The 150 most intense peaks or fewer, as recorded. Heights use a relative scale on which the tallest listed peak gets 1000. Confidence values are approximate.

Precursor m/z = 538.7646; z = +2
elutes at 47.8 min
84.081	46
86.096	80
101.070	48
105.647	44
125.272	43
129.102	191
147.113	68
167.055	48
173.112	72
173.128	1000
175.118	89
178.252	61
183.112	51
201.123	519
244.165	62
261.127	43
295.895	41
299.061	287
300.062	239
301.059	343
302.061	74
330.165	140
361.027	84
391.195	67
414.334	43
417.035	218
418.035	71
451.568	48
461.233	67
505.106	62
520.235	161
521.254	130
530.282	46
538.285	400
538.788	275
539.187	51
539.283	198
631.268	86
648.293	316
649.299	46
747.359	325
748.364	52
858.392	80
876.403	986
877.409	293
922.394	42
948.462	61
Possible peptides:
1. TVEVQETDR (prob. 99%)
PTMs: none
Chemical formula: C43H73N13O19
Mass error: +0.1 ppm
Intensity explained: 55%
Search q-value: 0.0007
Measured neutral mass: 1075.515 Da
Order taken from the database: T1-V2, T7-D8
Annotated peaks: {"101.07": "imm. Q", "173.13": "a2", "175.12": "y1", "183.11": "b2-H2O", "201.12": "b2", "330.17": "b3", "391.20": "y3", "520.24": "y4", "631.27": "y5-NH3", "648.29": "y5", "649.30": "y5+i", "747.36": "y6", "748.36": "y6+i", "858.39": "y7-H2O", "876.40": "y7", "877.41": "y7+i"}

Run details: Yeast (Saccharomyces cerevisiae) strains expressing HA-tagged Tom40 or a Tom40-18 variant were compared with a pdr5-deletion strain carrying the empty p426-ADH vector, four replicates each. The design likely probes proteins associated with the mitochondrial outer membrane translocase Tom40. The sample: organism: Saccharomyces cerevisiae. Proteolytic enzyme: trypsin. The experiment used HCD for fragmentation.